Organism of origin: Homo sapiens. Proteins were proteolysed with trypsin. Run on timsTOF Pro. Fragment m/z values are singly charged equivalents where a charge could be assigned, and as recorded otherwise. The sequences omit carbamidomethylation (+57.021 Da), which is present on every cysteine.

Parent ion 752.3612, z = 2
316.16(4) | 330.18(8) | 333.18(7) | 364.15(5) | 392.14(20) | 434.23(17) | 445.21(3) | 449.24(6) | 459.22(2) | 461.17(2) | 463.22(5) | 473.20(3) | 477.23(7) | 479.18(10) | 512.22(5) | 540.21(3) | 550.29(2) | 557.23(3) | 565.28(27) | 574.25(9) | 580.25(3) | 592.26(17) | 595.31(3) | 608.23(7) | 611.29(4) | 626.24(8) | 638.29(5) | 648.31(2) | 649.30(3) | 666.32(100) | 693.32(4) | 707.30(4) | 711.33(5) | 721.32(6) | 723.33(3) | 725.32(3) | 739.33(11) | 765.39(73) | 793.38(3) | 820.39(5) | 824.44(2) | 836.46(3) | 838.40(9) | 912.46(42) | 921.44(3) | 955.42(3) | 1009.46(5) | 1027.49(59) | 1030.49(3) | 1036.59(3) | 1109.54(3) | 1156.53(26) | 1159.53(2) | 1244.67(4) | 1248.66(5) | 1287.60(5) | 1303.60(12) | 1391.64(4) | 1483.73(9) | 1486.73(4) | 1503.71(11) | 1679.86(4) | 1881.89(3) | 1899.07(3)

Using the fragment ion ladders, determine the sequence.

With m/z 752.3612 and charge 2+, the precursor has a neutral mass of 1502.708 Da.

y ladder from the C-terminus, baseline water + proton = 19.018:
y? 333.18: +314.16 = a mass that would fit K + W
y? 434.23: +101.05 = T
y? 565.28: +131.05 = M
y? 666.32: +101.04 = T
y? 765.39: +99.07 = V
y? 912.46: +147.07 = F
y? 1027.49: +115.03 = D
y? 1156.53: +129.04 = E
y? 1303.60: +147.07 = F
Gap between the last y ion and the whole peptide (MH+): 200.12 = a mass that would fit L/I + S, or T + V

b ladder from the N-terminus, baseline proton = 1.007:
b? 477.23: +476.22 = a stretch of undetermined residues
b? 592.26: +115.03 = D
b? 739.33: +147.07 = F
b? 838.40: +99.07 = V

These singly charged ions give only part of the sequence: [200.12 Da]FEDFVTMT[314.16 Da].

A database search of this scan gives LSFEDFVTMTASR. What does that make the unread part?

200.12 = LS (calculated 200.116)
314.16 = ASR (calculated 314.170)
Its calculated mass is 1502.708 Da, and the precursor gives 1502.708.

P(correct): 99%
Peak identities:
y3	333.18
y4	434.23
y5	565.28
y6	666.32
y7	765.39
y8	912.46
y9	1027.49
y10	1156.53
y11	1303.60
b4	477.23
b5	592.26
b6	739.33
b7	838.40
y3-NH3	316.16
y6-H2O	648.31
y6-NH3	649.30
b3-H2O	330.18
b4-H2O	459.22
b5-H2O	574.25
b6-H2O	721.32
b7-H2O	820.39
b8-H2O	921.44
a4	449.24
a6	711.33
p	1503.71
internal-SFE	364.15
internal-FED	392.14
internal-DFVT	463.22
internal-SFED	479.18